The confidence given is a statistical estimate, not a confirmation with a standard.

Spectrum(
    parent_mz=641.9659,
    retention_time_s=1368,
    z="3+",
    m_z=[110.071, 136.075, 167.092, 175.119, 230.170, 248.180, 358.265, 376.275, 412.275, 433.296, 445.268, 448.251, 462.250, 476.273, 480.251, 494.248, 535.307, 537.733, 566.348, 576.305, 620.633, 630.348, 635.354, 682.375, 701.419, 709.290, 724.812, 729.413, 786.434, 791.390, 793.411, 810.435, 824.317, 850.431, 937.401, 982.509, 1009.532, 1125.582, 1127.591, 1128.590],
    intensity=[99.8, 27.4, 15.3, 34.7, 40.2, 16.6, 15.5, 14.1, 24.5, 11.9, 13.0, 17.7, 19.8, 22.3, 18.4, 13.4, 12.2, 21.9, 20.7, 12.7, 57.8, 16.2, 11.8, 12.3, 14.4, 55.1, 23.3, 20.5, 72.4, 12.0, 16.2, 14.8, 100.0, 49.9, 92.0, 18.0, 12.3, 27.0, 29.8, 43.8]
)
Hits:
* [TMT6plex]-M[Oxidation]VPGYGHLDC[Carbamidomethyl]WMGR (confidence 0.99)
Molecular formula: C81[13C]4H127N22[15N]O22S3
Theoretical neutral mass: 1922.8793 Da
Error: -1.8 ppm
Share of listed intensity explained: 69%
Protein: Cholesterol oxidase (CTHT_0027980, G0S7F7)
Protein positions: 1308-1321
Precursor neutral mass: 1922.876 Da
Annotation:
| m/z | ion |
|---|---|
| 175.119 | y1 |
| 709.290 | y5 |
| 824.317 | y6 |
| 937.401 | y7 |
| 537.733 | y8++ |
| 724.812 | y12++ |
| 476.273 | b2 |
| 630.348 | b4 |
| 793.411 | b5 |
| 850.431 | b6 |
| 494.248 | b7++ |
| 412.275 | b2-CH4SO |
| 566.348 | b4-CH4SO |
| 729.413 | b5-CH4SO |
| 786.434 | b6-CH4SO |
| 620.633 | parent-CH4SO+++ |
| 110.071 | H immonium |
| 136.075 | Y immonium |
| 230.170 | intact tag |

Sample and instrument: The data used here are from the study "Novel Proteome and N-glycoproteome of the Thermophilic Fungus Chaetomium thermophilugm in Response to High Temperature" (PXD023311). The biological source of the sample is Thermochaetoides thermophila. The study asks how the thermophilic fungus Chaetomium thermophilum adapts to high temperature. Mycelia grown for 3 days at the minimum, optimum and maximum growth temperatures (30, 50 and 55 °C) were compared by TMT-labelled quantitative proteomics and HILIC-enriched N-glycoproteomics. Experimental condition: strain: CGMCC 3.17990; material: mycelium; medium: CCM medium; time: 3 days growth; temperature: 30, 50 and 55 °C mixed in one TMT set; fraction: 16. The digest was prepared with trypsin. The instrument in this experiment was Q Exactive Plus; ions were fragmented by HCD.